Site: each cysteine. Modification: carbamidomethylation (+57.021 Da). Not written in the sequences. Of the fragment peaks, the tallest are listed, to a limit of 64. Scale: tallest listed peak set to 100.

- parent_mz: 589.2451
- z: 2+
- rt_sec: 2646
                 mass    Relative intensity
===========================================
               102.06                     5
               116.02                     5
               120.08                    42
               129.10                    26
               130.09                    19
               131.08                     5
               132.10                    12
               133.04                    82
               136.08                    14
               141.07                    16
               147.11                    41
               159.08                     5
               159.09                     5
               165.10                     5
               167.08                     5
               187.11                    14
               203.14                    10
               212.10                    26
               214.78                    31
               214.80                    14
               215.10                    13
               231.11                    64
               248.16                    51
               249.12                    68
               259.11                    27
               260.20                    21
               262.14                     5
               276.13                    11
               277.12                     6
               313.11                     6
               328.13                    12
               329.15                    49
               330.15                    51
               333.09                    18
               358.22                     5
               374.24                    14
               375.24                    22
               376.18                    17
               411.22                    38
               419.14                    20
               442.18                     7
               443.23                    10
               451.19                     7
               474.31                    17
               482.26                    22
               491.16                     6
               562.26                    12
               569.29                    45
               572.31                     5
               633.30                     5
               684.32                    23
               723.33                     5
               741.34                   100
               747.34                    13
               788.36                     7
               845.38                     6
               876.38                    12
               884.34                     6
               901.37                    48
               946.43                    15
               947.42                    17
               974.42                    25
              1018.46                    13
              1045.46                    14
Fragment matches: 102.06 a_1+; 120.08 Imm-F; 129.10 y_1-H2O+; 130.09 y_1-NH3+; 131.08 SA-CO internal; 133.04 Imm-C(cam); 136.08 Imm-Y; 141.07 SA-H2O internal; 147.11 y_1+; 159.08 SA internal; 248.16 y_2+; 249.12 a_2+; 259.11 b_2-H2O+; 277.12 b_2+; 333.09 CGD internal; 411.22 y_3+; 419.14 b_3-H2O+; 442.18 y_8-H2O++; 451.19 y_8++; 482.26 y_4+; 569.29 y_5+; 684.32 y_6+; 723.33 y_7-H2O+; 741.34 y_7+; 884.34 y_8-NH3+; 901.37 y_8+
Peptide: EFCGDSAYTK
Match probability: 99%
Mods: only the fixed ones
Chemical formula: C50H72N12O19S
Calculated mass: 1176.4757 Da
Precursor mass error: -0.1 ppm
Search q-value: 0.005
Observed mass: 1176.476 Da
Peptide ends: one end was not made by the enzyme
Residues the ladder does not order: E1-F2

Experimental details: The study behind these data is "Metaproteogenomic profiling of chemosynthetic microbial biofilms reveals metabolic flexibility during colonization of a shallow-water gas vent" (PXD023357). The sample: organism: microbial mat metagenome (Epsilon- and Gammaproteobacteria); material: filamentous microbial biofilm; setting: shallow-water marine gas vent, about 3 m depth; extract: total protein, Laemmli buffer and urea, in-gel trypsin digest; method: label-free nanoLC-MS/MS, C18, Q Exactive HF, data-dependent acquisition. enzyme=trypsin.